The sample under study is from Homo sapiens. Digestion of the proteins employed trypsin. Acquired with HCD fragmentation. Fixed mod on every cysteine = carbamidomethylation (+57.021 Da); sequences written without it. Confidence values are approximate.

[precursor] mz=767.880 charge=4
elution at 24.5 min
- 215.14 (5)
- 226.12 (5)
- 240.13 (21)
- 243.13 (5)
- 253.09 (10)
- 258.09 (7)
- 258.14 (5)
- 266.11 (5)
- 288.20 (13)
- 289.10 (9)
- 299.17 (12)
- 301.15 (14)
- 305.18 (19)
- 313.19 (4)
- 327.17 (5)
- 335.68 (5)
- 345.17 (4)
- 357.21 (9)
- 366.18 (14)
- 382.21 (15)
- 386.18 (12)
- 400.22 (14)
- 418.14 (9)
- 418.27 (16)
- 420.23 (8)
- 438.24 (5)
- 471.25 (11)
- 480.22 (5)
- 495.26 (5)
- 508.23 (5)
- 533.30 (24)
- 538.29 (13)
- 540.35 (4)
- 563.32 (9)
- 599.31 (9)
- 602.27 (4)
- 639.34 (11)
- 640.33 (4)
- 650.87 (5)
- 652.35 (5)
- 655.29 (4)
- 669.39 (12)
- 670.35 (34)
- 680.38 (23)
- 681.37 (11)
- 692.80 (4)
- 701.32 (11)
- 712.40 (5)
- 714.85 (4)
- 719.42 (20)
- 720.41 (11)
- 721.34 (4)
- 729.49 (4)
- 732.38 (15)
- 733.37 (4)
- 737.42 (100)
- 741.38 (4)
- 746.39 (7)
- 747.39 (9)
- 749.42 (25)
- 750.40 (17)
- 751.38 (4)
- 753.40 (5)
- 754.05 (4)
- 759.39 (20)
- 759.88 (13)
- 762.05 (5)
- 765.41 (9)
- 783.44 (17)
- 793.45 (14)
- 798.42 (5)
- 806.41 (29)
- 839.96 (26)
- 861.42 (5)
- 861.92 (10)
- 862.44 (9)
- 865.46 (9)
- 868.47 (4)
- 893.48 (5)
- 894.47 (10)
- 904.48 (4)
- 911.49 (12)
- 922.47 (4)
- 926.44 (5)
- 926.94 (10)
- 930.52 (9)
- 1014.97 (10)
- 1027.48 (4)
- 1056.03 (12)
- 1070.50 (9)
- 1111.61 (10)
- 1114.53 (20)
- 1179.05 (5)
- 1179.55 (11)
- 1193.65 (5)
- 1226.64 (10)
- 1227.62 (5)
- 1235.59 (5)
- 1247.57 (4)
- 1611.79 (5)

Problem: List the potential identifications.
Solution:
  [Carbamyl]-EKVAQLEAQCQEPCKDTVQIHDITGK [90%]

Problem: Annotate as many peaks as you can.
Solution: 258.14 [y5-H2O 2+]; 299.17 [internal VAQ]; 301.15 [b2]; 305.18 [y3]; 313.19 [internal AQL]; 327.17 [y6-NH3 2+]; 335.68 [y6 2+]; 345.17 [internal KDT]; 366.18 [internal IHD]; 382.21 [b3-H2O]; 386.18 [internal PCK]; 400.22 [b3]; 418.14 [internal CQE]; 418.27 [y4]; 471.25 [b4]; 533.30 [y5]; 599.31 [b5]; 652.35 [y6-H2O]; 670.35 [y6]; 712.40 [b6]; 783.44 [y7]; 806.41 [y14 2+]; 861.92 [y15-H2O 2+]; 893.48 [y8-H2O]; 894.47 [b8-H2O]; 911.49 [y8]; 926.44 [y16-NH3 2+]; 1014.97 [y17 2+]; 1070.50 [b18-H2O 2+]; 1111.61 [y10]; 1114.53 [y19 2+]; 1179.05 [y20 2+]; 1179.55 [y20 2+ isotope]; 1226.64 [y11]; 1235.59 [y21 2+]; 1611.79 [y14]

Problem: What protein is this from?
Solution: Fibrinogen gamma chain (FGG, P02679), residues 152 to 177.

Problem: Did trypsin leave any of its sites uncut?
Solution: It contains 2, located after K2 and K15.